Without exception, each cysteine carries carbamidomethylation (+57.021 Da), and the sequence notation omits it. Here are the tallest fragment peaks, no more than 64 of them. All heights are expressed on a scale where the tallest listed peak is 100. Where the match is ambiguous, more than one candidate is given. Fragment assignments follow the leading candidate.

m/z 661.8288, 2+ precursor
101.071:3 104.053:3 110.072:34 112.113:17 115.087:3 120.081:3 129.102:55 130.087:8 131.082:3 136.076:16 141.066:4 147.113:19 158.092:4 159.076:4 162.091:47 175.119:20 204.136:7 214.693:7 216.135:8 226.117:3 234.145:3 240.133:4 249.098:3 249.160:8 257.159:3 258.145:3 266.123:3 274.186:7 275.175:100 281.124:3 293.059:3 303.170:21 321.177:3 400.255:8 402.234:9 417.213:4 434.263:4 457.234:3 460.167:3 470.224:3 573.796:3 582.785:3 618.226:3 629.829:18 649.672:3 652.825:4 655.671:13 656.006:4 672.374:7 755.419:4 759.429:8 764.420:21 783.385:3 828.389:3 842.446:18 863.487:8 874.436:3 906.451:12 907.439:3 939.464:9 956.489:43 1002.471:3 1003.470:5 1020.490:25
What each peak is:
y(1)-H2O 129.102
y(3)-H2O 303.170
y(7) 764.420
y(1) 147.113
y(2)-H2O 216.135
y(8) 863.487
y(1)-NH3 130.087
b(2)-H2O 141.066
b(2) 159.076
y(4) 434.263
precursor-H2O^2 652.825
b(5) 460.167
a(2) 131.082
y(2) 234.145
y(11)-H2O^2 573.796
y(11)^2 582.785
b(10) 1002.471
y(3) 321.177
Peptide call: GTDDAVSKDLSSK
Est. probability: 99%
Molecular formula: C53H91N15O24
Monoisotopic mass: 1321.6361 Da
Mass error: +5.2 ppm
Share of listed intensity explained: 26%
Protein: DH domain-containing protein (DPMN_124233, A0A9D4JS03)
Protein positions: 259-271
Order taken from the database: G1-T2, D3-A5, S7-D9

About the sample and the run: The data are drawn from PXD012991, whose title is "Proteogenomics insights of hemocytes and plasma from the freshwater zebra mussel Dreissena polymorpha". Material from Dreissena polymorpha was analysed. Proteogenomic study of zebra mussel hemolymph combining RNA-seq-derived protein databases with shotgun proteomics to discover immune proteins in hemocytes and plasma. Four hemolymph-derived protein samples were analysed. Enzymatic digestion was performed using trypsin. The instrument in this experiment was Q Exactive.